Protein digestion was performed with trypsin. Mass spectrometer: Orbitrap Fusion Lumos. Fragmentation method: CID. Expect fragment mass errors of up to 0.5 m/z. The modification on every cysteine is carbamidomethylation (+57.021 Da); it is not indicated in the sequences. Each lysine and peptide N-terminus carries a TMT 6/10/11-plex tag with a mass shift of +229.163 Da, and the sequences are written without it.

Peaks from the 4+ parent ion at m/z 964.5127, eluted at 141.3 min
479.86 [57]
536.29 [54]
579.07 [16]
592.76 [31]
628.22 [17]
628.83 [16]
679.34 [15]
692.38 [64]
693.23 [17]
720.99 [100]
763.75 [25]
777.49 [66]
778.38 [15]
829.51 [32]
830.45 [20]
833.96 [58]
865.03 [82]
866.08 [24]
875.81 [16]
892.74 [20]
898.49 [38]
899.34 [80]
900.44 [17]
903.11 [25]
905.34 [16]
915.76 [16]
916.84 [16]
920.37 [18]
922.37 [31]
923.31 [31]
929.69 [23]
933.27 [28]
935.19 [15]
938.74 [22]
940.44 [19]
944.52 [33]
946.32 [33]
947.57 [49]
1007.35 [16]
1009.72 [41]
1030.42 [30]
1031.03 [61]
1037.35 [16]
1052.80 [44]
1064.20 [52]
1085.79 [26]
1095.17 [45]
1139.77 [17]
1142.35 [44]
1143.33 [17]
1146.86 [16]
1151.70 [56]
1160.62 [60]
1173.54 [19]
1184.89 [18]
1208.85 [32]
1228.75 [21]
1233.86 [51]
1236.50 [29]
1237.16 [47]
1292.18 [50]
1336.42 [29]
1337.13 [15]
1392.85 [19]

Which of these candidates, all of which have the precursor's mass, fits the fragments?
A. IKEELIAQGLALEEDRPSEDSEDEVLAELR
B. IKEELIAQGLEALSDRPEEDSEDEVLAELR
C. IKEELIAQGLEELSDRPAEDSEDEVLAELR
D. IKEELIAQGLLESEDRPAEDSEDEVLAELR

IKEELIAQGLLESEDRPAEDSEDEVLAELR, option D. The number of matched b and y ions is 20 for A, 20 for B, 24 for C and 28 for D.

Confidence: 0.99
Peak assignments:
| m/z | ion |
|---|---|
| 479.86 | b4^2+ |
| 536.29 | b5^2+ |
| 692.38 | b8^2+ |
| 720.99 | b9^2+ |
| 777.49 | b10^2+ |
| 829.51 | y7 |
| 830.45 | y7 iso1 |
| 833.96 | b11^2+ |
| 865.03 | y15^2+ |
| 898.49 | b12^2+ |
| 922.37 | y16^2+ |
| 944.52 | y8 |
| 1009.72 | y27^3+ or b23^3+ |
| 1030.42 | y18^2+ |
| 1052.80 | y28^3+ or b24^3+ |
| 1064.20 | b15^2+ |
| 1095.17 | y19^2+ |
| 1142.35 | b16^2+ |
| 1151.70 | y20^2+ |
| 1160.62 | y10 |
| 1184.89 | b6 |
| 1236.50 | y22^2+ |
| 1336.42 | y24^2+ |
| 1392.85 | y25^2+ |